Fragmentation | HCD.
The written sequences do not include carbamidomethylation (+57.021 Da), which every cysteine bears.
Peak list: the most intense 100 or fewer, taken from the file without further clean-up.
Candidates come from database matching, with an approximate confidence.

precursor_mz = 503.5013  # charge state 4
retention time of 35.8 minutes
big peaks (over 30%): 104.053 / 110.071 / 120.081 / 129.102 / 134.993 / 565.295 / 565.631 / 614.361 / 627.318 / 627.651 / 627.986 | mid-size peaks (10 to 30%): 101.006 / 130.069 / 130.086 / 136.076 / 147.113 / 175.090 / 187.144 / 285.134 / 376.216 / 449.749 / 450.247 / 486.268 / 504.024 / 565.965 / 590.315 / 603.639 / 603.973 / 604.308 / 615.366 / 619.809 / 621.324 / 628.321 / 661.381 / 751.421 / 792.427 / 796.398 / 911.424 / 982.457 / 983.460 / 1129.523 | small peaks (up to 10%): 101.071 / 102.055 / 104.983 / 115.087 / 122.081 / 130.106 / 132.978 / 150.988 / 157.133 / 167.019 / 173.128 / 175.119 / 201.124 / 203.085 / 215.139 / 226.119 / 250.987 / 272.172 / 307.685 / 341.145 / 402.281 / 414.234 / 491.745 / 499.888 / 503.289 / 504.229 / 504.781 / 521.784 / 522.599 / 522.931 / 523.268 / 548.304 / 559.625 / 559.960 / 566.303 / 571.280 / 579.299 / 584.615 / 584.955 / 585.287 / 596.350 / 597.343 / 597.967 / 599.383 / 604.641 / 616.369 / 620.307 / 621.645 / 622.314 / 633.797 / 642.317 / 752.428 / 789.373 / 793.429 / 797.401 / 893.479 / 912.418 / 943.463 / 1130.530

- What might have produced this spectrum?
  MADIRDAPQDFHPDRVK
Posterior probability: 0.99
Runners-up: none found

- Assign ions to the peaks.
  147.113: y1; 402.281: y3; 614.361: y5; 307.685: y5(2+); 751.421: y6; 376.216: y6(2+); 449.749: y7(2+); 565.295: y14(3+); 603.639: y15(3+); 627.318: y16(3+); 203.085: b2; 129.102: y1-H2O; 130.086: y1-NH3; 596.350: y5-H2O; 175.090: a2; 226.119: int PQ; 285.134: int FH; 341.145: int PQD; 101.071: imm Q; 104.053: imm M; 110.071: imm H; 120.081: imm F; 130.106: y1-H2O iso1; 450.247: y7(2+) iso1; 565.631: y14(3+) iso1; 565.965: y14(3+) iso2; 566.303: y14(3+) iso3; 603.973: y15(3+) iso1; 604.308: y15(3+) iso2; 604.641: y15(3+) iso3; 615.366: y5 iso1; 616.369: y5 iso2; 627.651: y16(3+) iso1; 627.986: y16(3+) iso2; 628.321: y16(3+) iso3; 752.428: y6 iso1

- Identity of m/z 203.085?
  m/z 203.085 corresponds to b2, i.e. the first 2 residues (MA), charge 1+.